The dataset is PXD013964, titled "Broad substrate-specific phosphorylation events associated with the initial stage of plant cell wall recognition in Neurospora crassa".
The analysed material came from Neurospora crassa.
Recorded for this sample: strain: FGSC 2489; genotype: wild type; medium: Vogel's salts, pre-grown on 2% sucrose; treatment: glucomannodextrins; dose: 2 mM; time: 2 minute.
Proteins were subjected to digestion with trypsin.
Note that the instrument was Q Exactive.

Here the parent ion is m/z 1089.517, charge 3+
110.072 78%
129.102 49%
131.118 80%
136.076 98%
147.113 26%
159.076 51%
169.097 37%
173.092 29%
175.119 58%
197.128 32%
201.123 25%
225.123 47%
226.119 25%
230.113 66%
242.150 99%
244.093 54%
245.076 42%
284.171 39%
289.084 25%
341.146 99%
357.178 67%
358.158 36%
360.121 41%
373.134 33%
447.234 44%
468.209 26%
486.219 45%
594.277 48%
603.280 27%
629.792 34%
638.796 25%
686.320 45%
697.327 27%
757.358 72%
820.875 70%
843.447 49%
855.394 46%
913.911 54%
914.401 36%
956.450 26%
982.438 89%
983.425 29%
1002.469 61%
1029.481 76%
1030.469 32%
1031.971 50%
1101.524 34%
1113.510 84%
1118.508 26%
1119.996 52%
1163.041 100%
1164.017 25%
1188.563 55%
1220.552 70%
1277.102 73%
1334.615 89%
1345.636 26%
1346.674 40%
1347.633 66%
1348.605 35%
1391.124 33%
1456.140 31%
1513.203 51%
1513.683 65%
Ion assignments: 110.072 = imm H; 136.076 = imm Y; 175.119 = y1+; 225.123 = b2-NH3+; 242.150 = b2+; 244.093 = internal QD; 245.076 = internal DE; 357.178 = b3+; 358.158 = internal DEL; 373.134 = internal QDE; 468.209 = b4-H2O+; 486.219 = b4+; 629.792 = y10++; 820.875 = y13++; 913.911 = y15++; 982.438 = y16++; 1029.481 = y8+; 1031.971 = y17++; 1113.510 = y18++; 1163.041 = y19++; 1220.552 = y20++; 1277.102 = y21++; 1334.615 = y22++; 1513.203 = y25++
Match: IQDELDLDVYVHGEPERNDMVQYFGER [90%]
PTMs: none; Explained intensity: 48%; Bonds covered: 15 of 26; Taxon: Neurospora crassa; Neutral mass: 3265.529 Da